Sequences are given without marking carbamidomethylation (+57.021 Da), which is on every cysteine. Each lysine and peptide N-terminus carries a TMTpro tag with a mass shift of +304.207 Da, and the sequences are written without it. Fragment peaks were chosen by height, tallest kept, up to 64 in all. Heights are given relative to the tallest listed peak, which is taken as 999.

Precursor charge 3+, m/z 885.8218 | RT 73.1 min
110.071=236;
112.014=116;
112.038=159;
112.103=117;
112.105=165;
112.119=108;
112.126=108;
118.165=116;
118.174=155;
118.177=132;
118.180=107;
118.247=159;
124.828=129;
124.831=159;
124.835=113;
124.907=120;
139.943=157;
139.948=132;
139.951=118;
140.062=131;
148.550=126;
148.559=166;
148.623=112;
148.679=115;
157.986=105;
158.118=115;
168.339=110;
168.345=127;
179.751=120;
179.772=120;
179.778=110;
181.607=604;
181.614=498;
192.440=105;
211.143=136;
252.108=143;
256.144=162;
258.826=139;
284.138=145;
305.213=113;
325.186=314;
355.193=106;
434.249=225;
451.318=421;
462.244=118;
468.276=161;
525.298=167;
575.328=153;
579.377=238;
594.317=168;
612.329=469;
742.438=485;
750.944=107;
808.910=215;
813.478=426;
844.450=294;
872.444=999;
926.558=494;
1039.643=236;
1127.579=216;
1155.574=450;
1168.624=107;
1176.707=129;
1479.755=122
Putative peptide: YGSPYPWPLNHILAYQK (prob. 0.99)
Mods: only the fixed ones | Molecular formula: C116[13C]14H189N25[15N]4O30 | Monoisotopic mass: 2654.4506 Da | Mass error: -2.7 ppm | Explained intensity: 57% | Cleavages seen: 12 of 16 | Order not shown by the fragments: P4-Y5, P6-W7, P8-N10
Matched peaks: 110.071 imm. H; 211.143 internal PL; 252.108 internal NH; 256.144 internal PW-CO; 284.138 internal PW; 305.213 tag ion; 325.186 internal PLN; 451.318 y1; 462.244 internal PLNH; 468.276 b1; 525.298 b2; 575.328 internal PLNHI; 579.377 y2; 594.317 b3-H2O; 612.329 b3; 742.438 y3; 750.944 y10++; 808.910 b11++; 813.478 y4; 844.450 a5; 872.444 b5; 926.558 y5; 1039.643 y6; 1127.579 a7; 1155.574 b7; 1176.707 y7; 1479.755 b10

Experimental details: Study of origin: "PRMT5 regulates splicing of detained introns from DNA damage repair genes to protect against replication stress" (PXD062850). In terms of species, the sample is from Homo sapiens. Sample details: material: Merkel cell carcinoma cells. Peptides were generated by digestion with trypsin. Mass spectrometer: Orbitrap Eclipse. Fragmentation method: HCD.